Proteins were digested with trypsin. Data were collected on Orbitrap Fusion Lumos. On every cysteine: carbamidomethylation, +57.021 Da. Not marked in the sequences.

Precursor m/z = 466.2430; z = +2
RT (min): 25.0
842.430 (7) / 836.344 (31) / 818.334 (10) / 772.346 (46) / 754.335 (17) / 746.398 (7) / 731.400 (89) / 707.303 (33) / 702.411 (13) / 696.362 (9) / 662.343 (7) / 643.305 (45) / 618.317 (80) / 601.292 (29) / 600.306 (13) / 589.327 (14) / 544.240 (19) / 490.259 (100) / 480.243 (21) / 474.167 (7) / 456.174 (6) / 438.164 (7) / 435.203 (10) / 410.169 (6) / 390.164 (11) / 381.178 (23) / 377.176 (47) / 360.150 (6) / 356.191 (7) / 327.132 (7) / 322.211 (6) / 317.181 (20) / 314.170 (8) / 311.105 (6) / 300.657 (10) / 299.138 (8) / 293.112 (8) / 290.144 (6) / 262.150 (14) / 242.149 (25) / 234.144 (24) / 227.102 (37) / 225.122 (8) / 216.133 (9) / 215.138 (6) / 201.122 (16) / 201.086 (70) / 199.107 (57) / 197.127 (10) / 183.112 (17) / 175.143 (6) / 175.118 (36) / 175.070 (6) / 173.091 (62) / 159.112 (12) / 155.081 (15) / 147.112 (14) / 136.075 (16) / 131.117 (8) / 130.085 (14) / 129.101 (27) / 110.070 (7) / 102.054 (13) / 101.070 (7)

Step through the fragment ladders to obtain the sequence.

Charge 2+ and m/z 466.2430 put the neutral mass of the precursor at 930.471 Da.

The y-ion series, read from the C-terminus, with a start of 19.018 (water plus a proton):
y1 175.118: +156.100 = R
y2 290.144: +115.026 = D
y3 377.176: +87.032 = S
y4 490.259: +113.083 = L/I
y5 618.317: +128.058 = Q
y6 731.400: +113.083 = L/I
What remains between the final y ion and the whole peptide (MH+)? 200.08 = a mass that would fit A + E

Series: b; read from: N-terminus; start: a proton (1.007):
b2 201.086: +200.079 = a mass that would fit A + E
b3 314.170: +113.084 = L/I

The steps fix <gap 200.079>LQLSDR, where a mass stands for residues that they leave open. Any L could be I.

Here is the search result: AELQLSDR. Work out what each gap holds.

200.079 = AE (calculated 200.080)
The whole peptide comes to 930.477 Da, against 930.471 measured.

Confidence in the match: almost certain, 99%
Labelled peaks: y4 (490.259); y6 (731.400); y5 (618.317); b2 (201.086); a2 (173.091); y3 (377.176); y1 (175.118); y5-NH3 (601.292); internal-LQ (242.149); internal-LS-H2O (183.112); internal-LS (201.122); imm. E (102.054); y5-H2O (600.306); y5-H2O(2+) (300.657); b3 (314.170); imm. Q (101.070); y7-H2O (842.430); y3-NH3 (360.150); y2 (290.144)